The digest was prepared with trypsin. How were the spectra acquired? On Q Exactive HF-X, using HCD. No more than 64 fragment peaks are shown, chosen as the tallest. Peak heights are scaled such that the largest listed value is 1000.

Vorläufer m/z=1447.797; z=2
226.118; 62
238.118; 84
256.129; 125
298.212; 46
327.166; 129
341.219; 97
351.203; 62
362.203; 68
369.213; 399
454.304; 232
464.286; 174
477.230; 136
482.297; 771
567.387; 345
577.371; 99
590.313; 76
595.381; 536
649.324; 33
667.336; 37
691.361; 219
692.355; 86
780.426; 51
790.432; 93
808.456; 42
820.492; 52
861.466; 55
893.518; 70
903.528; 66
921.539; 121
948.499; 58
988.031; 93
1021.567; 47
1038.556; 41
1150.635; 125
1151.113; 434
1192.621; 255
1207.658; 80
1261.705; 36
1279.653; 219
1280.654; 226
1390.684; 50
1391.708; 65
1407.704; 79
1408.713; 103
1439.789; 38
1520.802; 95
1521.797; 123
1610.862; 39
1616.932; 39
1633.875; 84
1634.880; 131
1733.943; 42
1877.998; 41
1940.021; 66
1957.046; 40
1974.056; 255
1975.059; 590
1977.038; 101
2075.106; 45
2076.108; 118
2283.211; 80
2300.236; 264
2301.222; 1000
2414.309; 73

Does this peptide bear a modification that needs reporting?
The answer is no.

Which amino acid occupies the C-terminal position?
Residue: lysine (K).

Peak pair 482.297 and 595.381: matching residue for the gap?
The separation is 113.084, consistent with leucine or isoleucine (L/I) at residue mass 113.084.

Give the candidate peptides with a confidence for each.
LPSALLPQTPGSVLLQSPFSAVTLDQSK (confidence 0.99)

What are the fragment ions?
226.118 = int PQ | 238.118 = int PSA-H2O | 256.129 = int PSA | 298.212 = int ALL | 327.166 = int PQT | 341.219 = a4 | 351.203 = b4-H2O | 362.203 = y3 | 369.213 = b4 | 454.304 = a5 | 464.286 = b5-H2O | 477.230 = y4 | 482.297 = b5 | 567.387 = a6 | 577.371 = b6-H2O | 590.313 = y5 | 595.381 = b6 | 691.361 = y6 | 790.432 = y7 | 820.492 = b8 | 861.466 = y8 | 903.528 = b9-H2O | 921.539 = b9 | 948.499 = y9 | 1192.621 = y11 | 1261.705 = b13 | 1279.653 = y12 | 1280.654 = y12 13C | 1390.684 = y13-NH3 | 1407.704 = y13 | 1408.713 = y13 13C | 1520.802 = y14 | 1521.797 = y14 13C | 1633.875 = y15 | 1634.880 = y15 13C | 1974.056 = y19 | 1975.059 = y19 13C | 2075.106 = y20

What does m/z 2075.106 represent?
Peak m/z 2075.106 -> y20: the last 20 residues (TPGSVLLQSPFSAVTLDQSK), charge 1+.

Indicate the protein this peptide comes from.
Sal-like protein 4 (Sall4, Q8BX22), residues 331 to 358.